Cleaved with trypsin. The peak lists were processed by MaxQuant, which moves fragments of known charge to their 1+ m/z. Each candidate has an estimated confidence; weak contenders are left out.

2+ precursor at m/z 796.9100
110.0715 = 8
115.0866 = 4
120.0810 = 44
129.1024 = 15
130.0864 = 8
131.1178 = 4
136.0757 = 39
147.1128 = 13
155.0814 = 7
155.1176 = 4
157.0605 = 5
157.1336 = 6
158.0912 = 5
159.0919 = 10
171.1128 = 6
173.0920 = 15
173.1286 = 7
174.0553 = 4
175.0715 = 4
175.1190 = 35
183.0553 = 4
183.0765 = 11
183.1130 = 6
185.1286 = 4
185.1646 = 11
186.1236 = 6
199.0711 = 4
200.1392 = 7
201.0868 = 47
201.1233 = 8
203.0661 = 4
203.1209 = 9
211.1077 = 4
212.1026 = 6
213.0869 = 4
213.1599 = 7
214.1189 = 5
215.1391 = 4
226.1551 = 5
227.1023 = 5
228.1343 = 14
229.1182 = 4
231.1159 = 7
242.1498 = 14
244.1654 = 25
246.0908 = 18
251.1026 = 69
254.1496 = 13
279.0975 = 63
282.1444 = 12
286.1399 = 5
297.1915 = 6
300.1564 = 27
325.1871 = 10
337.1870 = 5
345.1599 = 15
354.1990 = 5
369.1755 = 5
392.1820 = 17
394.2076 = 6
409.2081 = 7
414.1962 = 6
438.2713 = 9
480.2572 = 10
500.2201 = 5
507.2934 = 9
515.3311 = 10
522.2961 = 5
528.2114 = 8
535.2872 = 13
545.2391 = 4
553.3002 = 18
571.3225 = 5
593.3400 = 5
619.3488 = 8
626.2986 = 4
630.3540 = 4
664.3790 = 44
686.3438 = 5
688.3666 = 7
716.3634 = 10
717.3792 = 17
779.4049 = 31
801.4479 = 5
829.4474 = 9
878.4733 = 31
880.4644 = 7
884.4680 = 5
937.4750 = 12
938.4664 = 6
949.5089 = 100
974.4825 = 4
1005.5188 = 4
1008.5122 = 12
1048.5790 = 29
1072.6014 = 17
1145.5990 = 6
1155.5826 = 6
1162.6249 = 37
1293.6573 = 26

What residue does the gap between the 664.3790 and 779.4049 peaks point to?
Spacing 115.0259 -> aspartate (D), residue mass 115.0269.

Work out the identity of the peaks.
y1 +R 175.1190; y4 +SAF 480.2572; y5 +L 593.3400; y6 +A 664.3790; y7 +D 779.4049; y8 +V 878.4733; y9 +A 949.5089; y10 +V 1048.5790; y11 +N 1162.6249; y12 +M 1293.6573; b2 +EA 201.0868; b3 +V 300.1564; b5 +MN 545.2391; y1-NH3 158.0912; y11-NH3 1145.5990; b2-H2O 183.0765; b3-H2O 282.1444; b5-NH3 528.2114; b6-H2O 626.2986; a2 173.0920; internal-AL-CO 157.1336; internal-AV 171.1128; internal-LS-CO 173.1286; internal-LS-H2O 183.1130; internal-AL 185.1286; internal-NV-CO 186.1236; internal-LS 201.1233; internal-VM-CO 203.1209; internal-NV 214.1189; internal-VM 231.1159; internal-MN 246.0908; internal-AVD 286.1399; internal-VMN 345.1599; Imm-F 120.0810

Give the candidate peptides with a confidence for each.
1) EAVMNVAVDALSAFR: 0.99

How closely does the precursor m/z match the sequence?
Calculated m/z 796.9087 implies an error of +1.6 ppm.

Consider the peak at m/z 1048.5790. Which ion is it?
The ion y10 gives the peak at m/z 1048.5790; it corresponds to the last 10 residues (VAVDALSAFR), charge 1+.

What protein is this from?
Protein transport protein Sec24A (LOC118281000, A0A9R0E1M7, Spodoptera frugiperda), residues 999 to 1013; number of other genes with the same peptide: 4.